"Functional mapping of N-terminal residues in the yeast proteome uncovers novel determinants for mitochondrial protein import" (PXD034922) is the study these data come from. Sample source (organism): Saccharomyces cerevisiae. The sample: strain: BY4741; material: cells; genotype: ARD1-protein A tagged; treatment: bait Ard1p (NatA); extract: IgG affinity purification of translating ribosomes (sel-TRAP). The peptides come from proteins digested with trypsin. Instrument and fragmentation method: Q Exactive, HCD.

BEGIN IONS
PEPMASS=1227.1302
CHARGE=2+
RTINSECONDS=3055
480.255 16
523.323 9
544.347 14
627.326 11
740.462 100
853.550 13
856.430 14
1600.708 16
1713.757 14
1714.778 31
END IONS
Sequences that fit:
* KDVHFTQMAYYSEIPVGGLVAK (probable)
Modifications: none | Formula: C113H173N27O32S | Monoisotopic mass: 2452.2461 Da | Bond coverage: 6 of 21 | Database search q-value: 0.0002 | Protein: N-alpha-acetyltransferase NAT5 (NAT5, Q08689) | Location: 56-77 | Protein's organism: Saccharomyces cerevisiae | Residues whose order the peaks leave open: K1-H4, T6-Q7, M8-E13, P15-V16, G17-K22
Annotated peaks:
480.26  b4
523.32  int(PVGGLV)
544.35  y6
627.33  b5
740.46  y8
853.55  y9
856.43  b7
1600.71  b13